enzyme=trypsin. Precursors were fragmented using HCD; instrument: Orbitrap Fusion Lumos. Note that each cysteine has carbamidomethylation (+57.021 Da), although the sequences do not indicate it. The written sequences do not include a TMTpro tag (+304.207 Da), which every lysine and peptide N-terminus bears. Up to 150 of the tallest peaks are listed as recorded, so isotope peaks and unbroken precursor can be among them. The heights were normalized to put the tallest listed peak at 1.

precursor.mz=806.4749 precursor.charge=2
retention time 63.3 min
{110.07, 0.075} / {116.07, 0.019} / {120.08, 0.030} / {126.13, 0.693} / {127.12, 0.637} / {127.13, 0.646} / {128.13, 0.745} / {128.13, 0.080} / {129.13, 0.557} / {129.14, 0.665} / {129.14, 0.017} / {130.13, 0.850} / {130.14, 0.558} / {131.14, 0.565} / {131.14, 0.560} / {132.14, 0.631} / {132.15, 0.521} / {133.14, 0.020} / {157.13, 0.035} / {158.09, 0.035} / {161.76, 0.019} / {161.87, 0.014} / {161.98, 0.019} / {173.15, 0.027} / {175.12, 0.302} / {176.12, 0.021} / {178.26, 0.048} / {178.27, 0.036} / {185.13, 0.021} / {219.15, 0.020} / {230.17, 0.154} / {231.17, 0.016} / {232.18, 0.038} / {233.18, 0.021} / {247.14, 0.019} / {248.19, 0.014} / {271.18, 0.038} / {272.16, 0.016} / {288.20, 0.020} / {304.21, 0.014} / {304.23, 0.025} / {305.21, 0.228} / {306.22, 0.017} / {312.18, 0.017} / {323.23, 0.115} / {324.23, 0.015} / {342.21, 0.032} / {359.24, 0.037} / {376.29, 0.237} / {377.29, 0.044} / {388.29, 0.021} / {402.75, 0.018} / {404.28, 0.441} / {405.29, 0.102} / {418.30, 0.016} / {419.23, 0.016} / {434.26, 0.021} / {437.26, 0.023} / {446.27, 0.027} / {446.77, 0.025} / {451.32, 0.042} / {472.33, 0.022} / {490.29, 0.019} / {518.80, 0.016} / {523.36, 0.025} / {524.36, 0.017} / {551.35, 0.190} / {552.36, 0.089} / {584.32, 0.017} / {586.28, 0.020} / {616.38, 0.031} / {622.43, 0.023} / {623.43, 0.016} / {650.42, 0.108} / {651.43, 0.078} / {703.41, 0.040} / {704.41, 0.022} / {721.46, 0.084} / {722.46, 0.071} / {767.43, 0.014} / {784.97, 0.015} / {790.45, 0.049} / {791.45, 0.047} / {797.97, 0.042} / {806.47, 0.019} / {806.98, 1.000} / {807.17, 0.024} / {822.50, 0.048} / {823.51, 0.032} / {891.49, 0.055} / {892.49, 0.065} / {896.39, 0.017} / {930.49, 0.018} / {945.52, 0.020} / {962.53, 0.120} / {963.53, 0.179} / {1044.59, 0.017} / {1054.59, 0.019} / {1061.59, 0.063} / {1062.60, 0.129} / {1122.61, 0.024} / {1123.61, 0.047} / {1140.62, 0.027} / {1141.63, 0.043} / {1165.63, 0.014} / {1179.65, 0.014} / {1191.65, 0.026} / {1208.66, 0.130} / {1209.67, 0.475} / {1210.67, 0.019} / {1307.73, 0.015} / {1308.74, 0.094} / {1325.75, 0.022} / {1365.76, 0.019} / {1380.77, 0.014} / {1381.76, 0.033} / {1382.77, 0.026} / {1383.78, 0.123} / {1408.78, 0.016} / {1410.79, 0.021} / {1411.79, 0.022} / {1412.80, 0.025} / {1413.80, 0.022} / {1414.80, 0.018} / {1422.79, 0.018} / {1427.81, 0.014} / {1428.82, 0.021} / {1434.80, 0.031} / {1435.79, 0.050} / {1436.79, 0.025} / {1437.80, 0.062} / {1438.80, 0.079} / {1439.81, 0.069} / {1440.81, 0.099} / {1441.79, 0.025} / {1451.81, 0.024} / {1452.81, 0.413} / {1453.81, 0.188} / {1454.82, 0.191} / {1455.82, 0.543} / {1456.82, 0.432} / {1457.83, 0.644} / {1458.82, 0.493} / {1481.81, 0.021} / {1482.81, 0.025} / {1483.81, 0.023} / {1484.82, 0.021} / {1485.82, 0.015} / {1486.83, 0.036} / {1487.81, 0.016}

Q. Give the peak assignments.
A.
immonium F 120.08
reporter ion 126.13
reporter ion 127.12
reporter ion 127.13
reporter ion 128.13
reporter ion 128.13
reporter ion 129.13
reporter ion 129.14
reporter ion 129.14
reporter ion 130.13
reporter ion 130.14
reporter ion 131.14
reporter ion 131.14
reporter ion 132.14
reporter ion 132.15
reporter ion 133.14
y1-NH3 158.09
y1 175.12
y1 M+1 176.12
y2-NH3 271.18
int(VAT) 272.16
y2 288.20
intact tag 305.21
intact tag M+1 306.22
y3-NH3 342.21
y3 359.24
a1 376.29
a1 M+1 377.29
b1 404.28
b1 M+1 405.29
int(FVAT) 419.23
y4 472.33
a2 523.36
a2 M+1 524.36
b2 551.35
b2 M+1 552.36
y6 616.38
a3 622.43
a3 M+1 623.43
b3 650.42
b3 M+1 651.43
y7 703.41
y7 M+1 704.41
b4 721.46
b4 M+1 722.46
y8 790.45
y8 M+1 791.45
p²⁺ 806.47
b5 822.50
b5 M+1 823.51
y9 891.49
y10 962.53
y11 1061.59
b9-H2O 1122.61
b9 1140.62
y12 1208.66

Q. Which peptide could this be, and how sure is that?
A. VFVATSSGSIAIR
Conf.: 0.99

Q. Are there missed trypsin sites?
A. No.